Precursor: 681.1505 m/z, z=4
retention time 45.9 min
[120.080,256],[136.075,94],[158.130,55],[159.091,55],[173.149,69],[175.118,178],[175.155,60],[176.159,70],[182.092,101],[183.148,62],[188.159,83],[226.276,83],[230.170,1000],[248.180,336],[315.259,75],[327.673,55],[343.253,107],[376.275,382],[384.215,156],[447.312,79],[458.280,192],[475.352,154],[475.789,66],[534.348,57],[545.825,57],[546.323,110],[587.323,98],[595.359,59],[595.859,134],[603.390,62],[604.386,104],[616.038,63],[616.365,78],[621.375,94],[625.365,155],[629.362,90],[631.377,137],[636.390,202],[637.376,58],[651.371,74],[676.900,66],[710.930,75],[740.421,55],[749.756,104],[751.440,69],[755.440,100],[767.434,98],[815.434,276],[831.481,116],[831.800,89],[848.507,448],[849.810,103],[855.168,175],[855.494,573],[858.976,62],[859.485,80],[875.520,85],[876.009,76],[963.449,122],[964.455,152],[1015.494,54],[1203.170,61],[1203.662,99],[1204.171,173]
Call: (+229.16)-LN(+0.98)EIDK(+229.16)ESQK(+229.16)PFEVK(+229.16) - confident
Modified residues: a TMT 6/10/11-plex tag on the N-terminus, deamidation on N2, a TMT 6/10/11-plex tag on K6, a TMT 6/10/11-plex tag on K10 and a TMT 6/10/11-plex tag on K15
Elemental formula: C112[13C]16H209N23[15N]4O36
Mass error: -1.6 ppm
Bonds covered: 10 of 14
Taxon: Homo sapiens
Stretches of unproven order: I4-D5, K6-E7, S8-Q9, P11-F12
Explained peaks:
376.275: y1
604.386: y3
848.507: y5
603.390: y6²⁺
710.930: y8²⁺
636.390: y10³⁺
755.440: y13³⁺
343.253: b1
458.280: b2
587.323: b3
815.434: b5
651.371: b7²⁺
625.365: b10³⁺
749.756: b13³⁺
831.481: y5-NH3
315.259: a1
676.900: precursor-NH3⁴⁺
120.080: immonium F
230.170: cleaved tag

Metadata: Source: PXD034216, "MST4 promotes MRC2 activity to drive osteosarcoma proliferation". Organism of origin: Homo sapiens. Recorded for this sample: strain: SaOS-2; material: osteosarcoma cells; tmt mix: MST4 overexpression and empty vector control, three replicates each. Proteins were proteolysed with trypsin. Data were collected with HCD fragmentation on Orbitrap Fusion.